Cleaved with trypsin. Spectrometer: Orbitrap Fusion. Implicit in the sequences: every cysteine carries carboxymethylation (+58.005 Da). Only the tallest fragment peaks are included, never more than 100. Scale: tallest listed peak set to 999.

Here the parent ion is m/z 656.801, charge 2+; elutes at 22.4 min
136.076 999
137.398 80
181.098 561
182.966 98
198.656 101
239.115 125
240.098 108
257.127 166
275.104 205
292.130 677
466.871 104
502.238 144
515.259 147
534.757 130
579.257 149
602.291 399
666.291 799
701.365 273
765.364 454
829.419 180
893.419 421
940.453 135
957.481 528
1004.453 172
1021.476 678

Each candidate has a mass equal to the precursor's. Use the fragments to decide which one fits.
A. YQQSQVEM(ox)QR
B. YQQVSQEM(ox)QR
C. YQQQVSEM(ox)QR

Option C.

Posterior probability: 99%
Annotated peaks: immonium Y = 136.076; y5 = 666.291; y8 = 1021.476; b2 = 292.130; y8-CH4SO = 957.481; y6 = 765.364; y7 = 893.419; y5-CH4SO = 602.291; y6-CH4SO = 701.365; b2-NH3 = 275.104; y7-CH4SO = 829.419; y8-NH3 = 1004.453; int(QQ) = 257.127; y4 = 579.257; y4-CH4SO = 515.259; y8-H2O++ = 502.238